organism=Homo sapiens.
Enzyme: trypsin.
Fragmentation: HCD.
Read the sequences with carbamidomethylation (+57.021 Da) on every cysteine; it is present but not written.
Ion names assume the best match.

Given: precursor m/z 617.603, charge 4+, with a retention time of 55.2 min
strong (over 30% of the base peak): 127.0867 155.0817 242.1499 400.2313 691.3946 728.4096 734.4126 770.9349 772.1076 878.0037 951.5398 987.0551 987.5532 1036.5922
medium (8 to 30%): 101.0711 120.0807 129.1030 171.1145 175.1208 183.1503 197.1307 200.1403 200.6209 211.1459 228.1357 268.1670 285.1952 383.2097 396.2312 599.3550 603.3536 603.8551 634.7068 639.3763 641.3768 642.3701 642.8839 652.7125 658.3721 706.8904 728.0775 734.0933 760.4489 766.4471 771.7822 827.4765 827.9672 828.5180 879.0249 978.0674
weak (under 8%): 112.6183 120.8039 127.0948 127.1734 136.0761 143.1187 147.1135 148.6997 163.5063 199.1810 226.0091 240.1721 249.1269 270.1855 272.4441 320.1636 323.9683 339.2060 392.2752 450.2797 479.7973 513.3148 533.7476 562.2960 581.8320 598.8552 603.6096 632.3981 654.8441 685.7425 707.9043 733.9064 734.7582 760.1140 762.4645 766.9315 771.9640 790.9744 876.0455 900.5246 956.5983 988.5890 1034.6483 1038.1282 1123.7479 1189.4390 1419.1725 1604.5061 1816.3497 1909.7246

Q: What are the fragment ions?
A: a2 at 127.0867; b2 at 155.0817; y17 2+ M+1 at 987.5532; y4 at 400.2313; y17 2+ at 987.0551; y13 2+ at 770.9349; y18 2+ at 1036.5922; y15 2+ at 878.0037; y18 3+ at 691.3946; y16 2+ at 951.5398; int(LQ) at 242.1499; y17 3+ at 658.3721; y14 2+ at 827.4765; F immonium at 120.0807; b3 at 268.1670; y12 2+ at 706.8904; y20 3+ at 771.7822; int(QV-CO) at 200.1403; y11 2+ at 642.3701; y4 2+ at 200.6209; y17-H2O 2+ at 978.0674; int(PL-CO) at 183.1503; int(PL) at 211.1459; int(VA) at 171.1145; int(QV) at 228.1357; y1 at 175.1208; b4 at 396.2312; Q immonium at 101.0711; y19 3+ at 734.0933; y6 at 641.3768; y4-NH3 at 383.2097; int(VA-CO) at 143.1187; int(PLQ) at 339.2060; int(FT) at 249.1269; int(AFT) at 320.1636; a3 at 240.1721; y5 at 513.3148

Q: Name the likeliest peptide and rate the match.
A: GPLQVAFTIKELREMIQLPGAR [0.99]

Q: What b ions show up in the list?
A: b2, b3 and b4.

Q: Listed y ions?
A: y1, y4, y5, y6, y11, y12, y13, y14, y15, y16, y17, y18, y19 and y20.

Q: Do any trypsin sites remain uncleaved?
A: Total missed: 2 (after K10 and R13).